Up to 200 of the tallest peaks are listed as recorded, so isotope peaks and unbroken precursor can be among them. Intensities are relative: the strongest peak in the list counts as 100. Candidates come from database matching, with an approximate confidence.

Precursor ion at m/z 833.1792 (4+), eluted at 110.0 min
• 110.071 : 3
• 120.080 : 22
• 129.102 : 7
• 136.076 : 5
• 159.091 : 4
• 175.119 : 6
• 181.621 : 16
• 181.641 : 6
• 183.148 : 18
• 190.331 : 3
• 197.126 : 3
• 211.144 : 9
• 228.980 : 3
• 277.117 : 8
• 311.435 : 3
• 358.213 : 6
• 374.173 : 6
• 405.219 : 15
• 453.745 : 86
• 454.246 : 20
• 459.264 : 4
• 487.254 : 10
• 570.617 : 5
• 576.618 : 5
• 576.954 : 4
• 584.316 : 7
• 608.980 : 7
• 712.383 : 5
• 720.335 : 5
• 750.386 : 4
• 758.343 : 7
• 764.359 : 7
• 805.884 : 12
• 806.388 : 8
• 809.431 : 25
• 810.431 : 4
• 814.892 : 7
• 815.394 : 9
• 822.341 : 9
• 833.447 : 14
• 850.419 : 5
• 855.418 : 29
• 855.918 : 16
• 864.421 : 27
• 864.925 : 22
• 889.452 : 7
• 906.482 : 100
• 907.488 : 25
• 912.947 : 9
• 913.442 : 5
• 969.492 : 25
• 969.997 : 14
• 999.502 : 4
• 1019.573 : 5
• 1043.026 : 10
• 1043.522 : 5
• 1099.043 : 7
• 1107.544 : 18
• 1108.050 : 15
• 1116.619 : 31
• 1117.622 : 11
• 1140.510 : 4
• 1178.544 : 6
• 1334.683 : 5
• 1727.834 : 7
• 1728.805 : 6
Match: KQYIDEDHTLHFTVPIFEPLPPQYFVR (prob. 99%)
Error: -1.3 ppm; Explained intensity: 85%; Bond coverage: 13 of 26; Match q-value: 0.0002; Observed mass: 3328.688 Da
Matched peaks: 906.482 -> y7, 453.745 -> y7 2+, 1116.619 -> y9, 855.418 -> b14-H2O 2+, 864.421 -> b14 2+, 809.431 -> y6, 969.492 -> b16 2+, 907.488 -> y7 iso1, 864.925 -> b14 2+ iso1, 120.080 -> b2-H2O 2+, 454.246 -> y7 2+ iso1, 183.148 -> internal-PI-CO, 1107.544 -> b18 2+, 855.918 -> b14-H2O 2+ iso1, 405.219 -> y6 2+, 1108.050 -> b18 2+ iso1, 969.997 -> b16 2+ iso1, 805.884 -> b13-H2O 2+, 1117.622 -> y9 iso1, 487.254 -> internal-PIFE, 1043.026 -> b17 2+, 815.394 -> b13 2+ iso1, 211.144 -> internal-PI, 912.947 -> b15 2+, 277.117 -> internal-FE, 806.388 -> b13-H2O 2+ iso1, 814.892 -> b13 2+, 1727.834 -> b14, 1099.043 -> b18-NH3 2+, 584.316 -> y4, 764.359 -> b12 2+, 889.452 -> y7-NH3, 175.119 -> y1, 358.213 -> internal-PIF, 374.173 -> internal-FEP, 136.076 -> imm(Y), 1043.522 -> b17 2+ iso1, 913.442 -> b15 2+ iso1, 1019.573 -> y8, 712.383 -> y5, 576.618 -> b14 3+, 810.431 -> y6 iso1, 576.954 -> b14 3+ iso1, 110.071 -> imm(H), 197.126 -> internal-VP

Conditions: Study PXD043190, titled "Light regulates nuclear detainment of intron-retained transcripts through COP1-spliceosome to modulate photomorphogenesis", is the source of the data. Sample: Arabidopsis thaliana. Sample details: genotype: DCS3 overexpression (HA tag); treatment: immunoprecipitation bait DCS3 (HA tag). Peptides were generated by digestion with trypsin. For these measurements the instrument was Orbitrap Fusion and fragmentation was done by HCD.